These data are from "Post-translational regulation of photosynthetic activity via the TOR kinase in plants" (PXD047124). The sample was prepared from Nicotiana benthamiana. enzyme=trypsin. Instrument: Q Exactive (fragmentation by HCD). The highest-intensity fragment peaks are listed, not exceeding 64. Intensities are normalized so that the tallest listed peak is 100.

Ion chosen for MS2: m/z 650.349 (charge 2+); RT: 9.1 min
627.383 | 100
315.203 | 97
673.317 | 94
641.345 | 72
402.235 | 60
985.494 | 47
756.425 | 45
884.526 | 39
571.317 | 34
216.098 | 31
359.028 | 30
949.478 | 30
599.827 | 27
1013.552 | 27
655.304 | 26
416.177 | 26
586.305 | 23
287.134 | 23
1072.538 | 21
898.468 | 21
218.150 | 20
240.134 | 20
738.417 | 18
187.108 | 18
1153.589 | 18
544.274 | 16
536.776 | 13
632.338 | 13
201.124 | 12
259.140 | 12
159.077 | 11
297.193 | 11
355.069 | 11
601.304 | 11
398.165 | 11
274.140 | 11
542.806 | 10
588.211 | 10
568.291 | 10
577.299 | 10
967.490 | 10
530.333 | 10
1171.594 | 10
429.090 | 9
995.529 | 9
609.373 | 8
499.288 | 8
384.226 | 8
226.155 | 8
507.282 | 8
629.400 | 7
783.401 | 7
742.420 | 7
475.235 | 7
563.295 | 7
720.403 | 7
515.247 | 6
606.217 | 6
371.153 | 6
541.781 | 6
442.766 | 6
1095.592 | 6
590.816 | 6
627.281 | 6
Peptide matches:
  [Carbamidomethyl]-TGAEKEPKSPAK (good, 85%)
  something else (speculative, 15%)
Chemical formula: C55H94N16O20 | Share of listed intensity explained: 73% | Protein match: Histone H2A (LOC104218071, A0A1U7VWI1) | Position in protein: 129-140 | Neutral mass: 1298.683 Da
Assigned peaks:
- y2, 218.150
- y3, 315.203
- y4, 402.235
- y5, 530.333
- y6, 627.383
- y7, 756.425
- y8, 884.526
- y8++, 442.766
- y9, 1013.552
- y9++, 507.282
- y10++, 542.806
- y11++, 571.317
- b1, 159.077
- b2, 216.098
- b3, 287.134
- b4, 416.177
- b5, 544.274
- b6, 673.317
- b8, 898.468
- b9, 985.494
- b10++, 541.781
- b11, 1153.589
- b11++, 577.299
- y2-NH3, 201.124
- y3-H2O, 297.193
- y4-H2O, 384.226
- y6-H2O, 609.373
- y7-H2O, 738.417
- b4-H2O, 398.165
- b6-H2O, 655.304
- b9-H2O, 967.490
- b11-H2O++, 568.291
- a3, 259.140
- precursor-H2O++, 641.345
- int PK, 226.155